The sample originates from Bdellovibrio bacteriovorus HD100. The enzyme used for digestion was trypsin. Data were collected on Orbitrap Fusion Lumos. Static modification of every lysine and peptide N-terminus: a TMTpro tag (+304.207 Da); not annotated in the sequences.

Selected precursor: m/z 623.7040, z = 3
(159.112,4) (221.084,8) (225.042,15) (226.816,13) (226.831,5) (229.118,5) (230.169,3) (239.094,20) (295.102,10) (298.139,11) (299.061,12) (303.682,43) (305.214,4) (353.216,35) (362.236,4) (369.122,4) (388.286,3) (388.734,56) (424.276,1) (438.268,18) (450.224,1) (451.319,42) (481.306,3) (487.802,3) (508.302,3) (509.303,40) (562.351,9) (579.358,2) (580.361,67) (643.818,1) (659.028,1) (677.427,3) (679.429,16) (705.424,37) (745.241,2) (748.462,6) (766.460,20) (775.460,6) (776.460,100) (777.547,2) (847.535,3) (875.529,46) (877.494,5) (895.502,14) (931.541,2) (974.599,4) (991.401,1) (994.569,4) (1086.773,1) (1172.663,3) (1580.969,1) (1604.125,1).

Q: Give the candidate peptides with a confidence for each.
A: GFPVAVVESVEK (almost certain)

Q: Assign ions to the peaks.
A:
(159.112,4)[none] (221.084,8)[none] (225.042,15)[none] (226.816,13)[none] (226.831,5)[none] (229.118,5)[internal VE] (230.169,3)[none] (239.094,20)[none] (295.102,10)[none] (298.139,11)[none] (299.061,12)[none] (303.682,43)[none] (305.214,4)[cleaved tag] (353.216,35)[none] (362.236,4)[b_1] (369.122,4)[none] (388.286,3)[none] (388.734,56)[none] (424.276,1)[none] (438.268,18)[none] (450.224,1)[none] (451.319,42)[y_1] (481.306,3)[a_2] (487.802,3)[none] (508.302,3)[none] (509.303,40)[b_2] (562.351,9)[y_2-H2O] (579.358,2)[none] (580.361,67)[y_2] (643.818,1)[none] (659.028,1)[none] (677.427,3)[a_4] (679.429,16)[y_3] (705.424,37)[b_4] (745.241,2)[none] (748.462,6)[a_5] (766.460,20)[y_4] (775.460,6)[none] (776.460,100)[b_5] (777.547,2)[none] (847.535,3)[a_6] (875.529,46)[b_6] (877.494,5)[y_5-H2O] (895.502,14)[y_5] (931.541,2)[none] (974.599,4)[b_7] (991.401,1)[none] (994.569,4)[y_6] (1086.773,1)[none] (1172.663,3)[b_9-H2O] (1580.969,1)[none] (1604.125,1)[none].

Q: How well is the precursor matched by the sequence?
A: The theoretical value, m/z 623.7041, yields a relative error of -0.1 ppm.

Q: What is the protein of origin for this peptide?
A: Cell shape-determining protein MreC (mreC, Q6MKE1), residues 270 to 281.

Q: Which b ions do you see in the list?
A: b1, b2, b4, b5, b6 and b7.